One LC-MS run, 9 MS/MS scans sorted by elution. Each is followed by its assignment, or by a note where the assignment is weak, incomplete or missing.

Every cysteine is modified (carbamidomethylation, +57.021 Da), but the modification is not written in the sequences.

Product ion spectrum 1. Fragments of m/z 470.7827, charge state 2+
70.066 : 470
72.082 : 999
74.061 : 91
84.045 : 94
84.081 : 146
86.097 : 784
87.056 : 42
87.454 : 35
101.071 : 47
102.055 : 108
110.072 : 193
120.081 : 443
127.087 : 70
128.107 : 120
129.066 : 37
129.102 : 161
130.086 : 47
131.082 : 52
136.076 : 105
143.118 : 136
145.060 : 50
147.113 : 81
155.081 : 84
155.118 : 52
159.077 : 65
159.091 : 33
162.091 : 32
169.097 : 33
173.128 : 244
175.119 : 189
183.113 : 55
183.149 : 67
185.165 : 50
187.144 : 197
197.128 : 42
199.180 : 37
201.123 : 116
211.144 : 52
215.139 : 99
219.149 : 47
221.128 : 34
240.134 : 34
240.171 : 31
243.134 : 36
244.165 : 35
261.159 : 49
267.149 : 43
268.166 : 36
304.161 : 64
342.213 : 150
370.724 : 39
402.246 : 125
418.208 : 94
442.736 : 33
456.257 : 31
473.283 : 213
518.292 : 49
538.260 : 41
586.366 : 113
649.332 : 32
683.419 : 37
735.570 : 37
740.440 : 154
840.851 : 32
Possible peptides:
  SLGPVSPKR - 0.40
Fragment annotation: y1 = 175.119, y5 = 586.366, y6 = 683.419, y6(2+) = 342.213, y7 = 740.440, y7(2+) = 370.724, b2 = 201.123, b2-18 = 183.113, b3-18 = 240.134, a2 = 173.128, GP-28 internal = 127.087, GP internal = 155.081, PV internal = 197.128, LGP internal = 268.166, imm(P) = 70.066, imm(V) = 72.082, imm(K-17) = 84.081, imm(L/I) = 86.097

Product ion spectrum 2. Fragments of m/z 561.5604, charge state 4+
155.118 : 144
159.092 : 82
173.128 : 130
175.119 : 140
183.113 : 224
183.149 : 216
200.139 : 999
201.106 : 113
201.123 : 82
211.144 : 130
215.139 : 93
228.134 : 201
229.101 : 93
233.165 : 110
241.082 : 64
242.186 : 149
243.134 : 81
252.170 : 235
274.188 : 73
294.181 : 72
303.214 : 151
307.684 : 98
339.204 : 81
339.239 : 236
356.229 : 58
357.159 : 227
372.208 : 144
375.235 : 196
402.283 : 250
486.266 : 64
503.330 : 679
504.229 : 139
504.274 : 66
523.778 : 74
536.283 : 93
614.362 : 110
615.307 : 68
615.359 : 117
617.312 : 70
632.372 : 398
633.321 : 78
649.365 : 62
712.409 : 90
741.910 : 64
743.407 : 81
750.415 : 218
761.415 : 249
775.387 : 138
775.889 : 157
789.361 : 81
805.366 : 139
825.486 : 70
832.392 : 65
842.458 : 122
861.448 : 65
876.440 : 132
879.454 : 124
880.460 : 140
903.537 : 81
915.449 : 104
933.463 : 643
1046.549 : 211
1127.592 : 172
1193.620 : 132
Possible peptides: not identified

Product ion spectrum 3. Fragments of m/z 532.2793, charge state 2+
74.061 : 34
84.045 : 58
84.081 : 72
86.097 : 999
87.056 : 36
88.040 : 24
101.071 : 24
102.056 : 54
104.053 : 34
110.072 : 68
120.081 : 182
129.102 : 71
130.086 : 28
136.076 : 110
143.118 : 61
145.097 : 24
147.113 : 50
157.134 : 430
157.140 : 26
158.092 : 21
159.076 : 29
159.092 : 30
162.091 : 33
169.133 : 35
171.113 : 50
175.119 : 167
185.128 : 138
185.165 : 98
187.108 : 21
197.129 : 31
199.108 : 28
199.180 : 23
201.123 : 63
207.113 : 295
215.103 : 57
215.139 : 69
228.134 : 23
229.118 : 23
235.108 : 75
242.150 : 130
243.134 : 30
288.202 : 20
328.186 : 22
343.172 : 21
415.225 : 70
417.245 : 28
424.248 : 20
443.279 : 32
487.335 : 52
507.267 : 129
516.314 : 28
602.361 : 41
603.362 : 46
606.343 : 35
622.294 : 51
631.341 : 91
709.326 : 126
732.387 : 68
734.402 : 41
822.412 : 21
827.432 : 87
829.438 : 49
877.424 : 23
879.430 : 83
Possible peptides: unidentified

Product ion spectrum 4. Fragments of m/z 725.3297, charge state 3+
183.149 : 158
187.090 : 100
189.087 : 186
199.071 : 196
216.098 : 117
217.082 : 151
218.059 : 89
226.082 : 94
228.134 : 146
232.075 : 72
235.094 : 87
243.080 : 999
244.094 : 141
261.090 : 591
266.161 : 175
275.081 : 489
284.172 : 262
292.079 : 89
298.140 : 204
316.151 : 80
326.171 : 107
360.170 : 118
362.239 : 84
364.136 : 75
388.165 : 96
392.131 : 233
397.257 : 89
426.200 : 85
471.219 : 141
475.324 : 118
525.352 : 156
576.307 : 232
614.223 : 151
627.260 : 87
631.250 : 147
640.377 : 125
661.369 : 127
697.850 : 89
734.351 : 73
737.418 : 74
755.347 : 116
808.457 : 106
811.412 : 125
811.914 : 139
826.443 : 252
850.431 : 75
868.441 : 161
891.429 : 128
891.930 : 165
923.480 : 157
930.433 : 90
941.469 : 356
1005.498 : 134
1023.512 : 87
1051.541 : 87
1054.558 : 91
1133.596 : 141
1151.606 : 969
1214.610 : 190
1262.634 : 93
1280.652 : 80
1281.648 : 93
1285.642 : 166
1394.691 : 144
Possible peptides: no confident match

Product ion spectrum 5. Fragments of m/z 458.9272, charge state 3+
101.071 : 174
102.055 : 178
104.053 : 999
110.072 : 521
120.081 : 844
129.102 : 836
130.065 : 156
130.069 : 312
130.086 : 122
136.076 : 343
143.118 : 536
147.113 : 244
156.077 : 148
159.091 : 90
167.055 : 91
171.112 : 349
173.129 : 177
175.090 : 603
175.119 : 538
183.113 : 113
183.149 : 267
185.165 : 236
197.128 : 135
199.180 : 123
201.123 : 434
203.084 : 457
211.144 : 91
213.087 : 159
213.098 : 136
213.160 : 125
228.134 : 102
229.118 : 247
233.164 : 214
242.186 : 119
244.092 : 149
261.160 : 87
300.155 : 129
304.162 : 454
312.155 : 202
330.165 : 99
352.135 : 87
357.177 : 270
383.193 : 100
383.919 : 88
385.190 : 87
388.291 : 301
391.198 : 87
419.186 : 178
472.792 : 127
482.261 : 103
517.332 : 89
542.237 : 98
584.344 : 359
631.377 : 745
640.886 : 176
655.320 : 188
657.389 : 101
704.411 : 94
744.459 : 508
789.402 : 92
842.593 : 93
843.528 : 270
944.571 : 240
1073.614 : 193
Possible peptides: no confident match

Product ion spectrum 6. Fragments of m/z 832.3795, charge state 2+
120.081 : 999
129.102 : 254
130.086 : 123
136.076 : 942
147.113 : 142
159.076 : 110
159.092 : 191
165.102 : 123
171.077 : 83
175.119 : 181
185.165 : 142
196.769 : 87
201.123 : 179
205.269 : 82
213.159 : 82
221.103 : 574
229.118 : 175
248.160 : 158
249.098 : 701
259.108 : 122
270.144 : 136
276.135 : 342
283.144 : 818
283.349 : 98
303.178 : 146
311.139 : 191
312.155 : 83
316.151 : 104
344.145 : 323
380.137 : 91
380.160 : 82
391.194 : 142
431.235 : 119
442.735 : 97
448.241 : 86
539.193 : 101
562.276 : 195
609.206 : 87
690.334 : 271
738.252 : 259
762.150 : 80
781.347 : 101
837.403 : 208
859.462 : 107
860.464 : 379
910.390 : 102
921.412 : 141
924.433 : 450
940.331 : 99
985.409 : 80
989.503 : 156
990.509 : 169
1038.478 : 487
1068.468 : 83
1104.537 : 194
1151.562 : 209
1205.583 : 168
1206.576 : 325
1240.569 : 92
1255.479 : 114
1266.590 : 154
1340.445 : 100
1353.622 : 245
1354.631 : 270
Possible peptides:
  FYSDLNSFQMQQR - 0.99
Fragment annotation: y1 = 175.119, y2 = 303.178, y3 = 431.235, y4 = 562.276, y5 = 690.334, y6 = 837.403, y7 = 924.433, y8 = 1038.478, y9 = 1151.562, y10 = 1266.590, y11 = 1353.622, b2 = 311.139, b3-18 = 380.160, a2 = 283.144, DL-28 internal = 201.123, DL internal = 229.118, FQ internal = 276.135, SDL internal = 316.151, imm(F) = 120.081, imm(Y) = 136.076, y11+i = 1354.631

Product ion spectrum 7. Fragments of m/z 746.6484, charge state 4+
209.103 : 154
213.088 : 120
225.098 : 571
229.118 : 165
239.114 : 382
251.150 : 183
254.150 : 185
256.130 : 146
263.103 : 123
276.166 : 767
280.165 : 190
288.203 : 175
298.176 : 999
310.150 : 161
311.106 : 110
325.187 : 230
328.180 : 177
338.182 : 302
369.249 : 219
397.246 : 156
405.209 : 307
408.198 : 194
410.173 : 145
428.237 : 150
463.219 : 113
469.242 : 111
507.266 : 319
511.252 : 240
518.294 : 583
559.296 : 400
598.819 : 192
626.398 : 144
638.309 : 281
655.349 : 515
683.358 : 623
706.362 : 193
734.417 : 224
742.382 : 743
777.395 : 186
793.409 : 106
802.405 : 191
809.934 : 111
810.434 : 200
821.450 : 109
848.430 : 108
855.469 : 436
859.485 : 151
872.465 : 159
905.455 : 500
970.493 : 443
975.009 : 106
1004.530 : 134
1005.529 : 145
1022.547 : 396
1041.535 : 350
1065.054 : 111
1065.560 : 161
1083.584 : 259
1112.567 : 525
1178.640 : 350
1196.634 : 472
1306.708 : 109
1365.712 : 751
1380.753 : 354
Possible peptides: not identified

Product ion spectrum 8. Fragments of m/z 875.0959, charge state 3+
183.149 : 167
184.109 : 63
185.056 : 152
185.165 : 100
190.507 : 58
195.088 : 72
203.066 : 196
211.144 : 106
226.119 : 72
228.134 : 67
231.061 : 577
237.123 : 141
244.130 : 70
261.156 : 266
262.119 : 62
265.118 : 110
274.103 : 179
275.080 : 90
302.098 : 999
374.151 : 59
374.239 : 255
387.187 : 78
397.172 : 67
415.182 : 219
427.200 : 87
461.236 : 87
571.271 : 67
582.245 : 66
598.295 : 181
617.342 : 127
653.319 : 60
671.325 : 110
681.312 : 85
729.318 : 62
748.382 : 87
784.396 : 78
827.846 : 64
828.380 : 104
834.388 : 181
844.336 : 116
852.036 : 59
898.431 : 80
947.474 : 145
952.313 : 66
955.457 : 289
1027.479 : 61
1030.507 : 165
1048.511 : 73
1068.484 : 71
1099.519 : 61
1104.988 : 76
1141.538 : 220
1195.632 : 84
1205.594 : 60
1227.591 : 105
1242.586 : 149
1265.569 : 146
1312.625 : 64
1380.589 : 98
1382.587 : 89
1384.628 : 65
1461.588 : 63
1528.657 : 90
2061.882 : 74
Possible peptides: no reliable match

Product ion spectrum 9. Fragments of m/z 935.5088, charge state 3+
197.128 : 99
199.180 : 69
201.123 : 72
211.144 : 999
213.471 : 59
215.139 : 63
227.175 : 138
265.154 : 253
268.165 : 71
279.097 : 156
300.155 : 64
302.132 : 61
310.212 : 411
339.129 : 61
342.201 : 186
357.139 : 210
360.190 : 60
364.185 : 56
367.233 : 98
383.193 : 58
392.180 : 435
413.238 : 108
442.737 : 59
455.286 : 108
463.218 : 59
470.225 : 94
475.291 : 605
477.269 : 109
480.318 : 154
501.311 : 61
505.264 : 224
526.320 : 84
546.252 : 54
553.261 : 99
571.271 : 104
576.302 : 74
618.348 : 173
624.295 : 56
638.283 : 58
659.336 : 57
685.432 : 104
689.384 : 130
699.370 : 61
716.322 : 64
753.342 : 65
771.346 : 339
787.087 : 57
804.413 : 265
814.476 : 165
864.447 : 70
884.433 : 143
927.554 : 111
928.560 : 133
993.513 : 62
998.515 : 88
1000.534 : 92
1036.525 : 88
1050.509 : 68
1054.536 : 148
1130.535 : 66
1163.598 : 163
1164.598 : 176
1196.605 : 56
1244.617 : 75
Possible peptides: unknown

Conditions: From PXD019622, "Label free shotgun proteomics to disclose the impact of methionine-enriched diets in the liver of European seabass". This one is from Dicentrarchus labrax. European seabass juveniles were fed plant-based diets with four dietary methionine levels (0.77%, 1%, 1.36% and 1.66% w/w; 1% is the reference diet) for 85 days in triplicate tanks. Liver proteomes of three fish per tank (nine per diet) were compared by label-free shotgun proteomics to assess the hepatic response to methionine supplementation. Experimental condition: material: liver; time: 85 days of feeding. The protease used was trypsin. The experiment used Q Exactive as its mass spectrometer.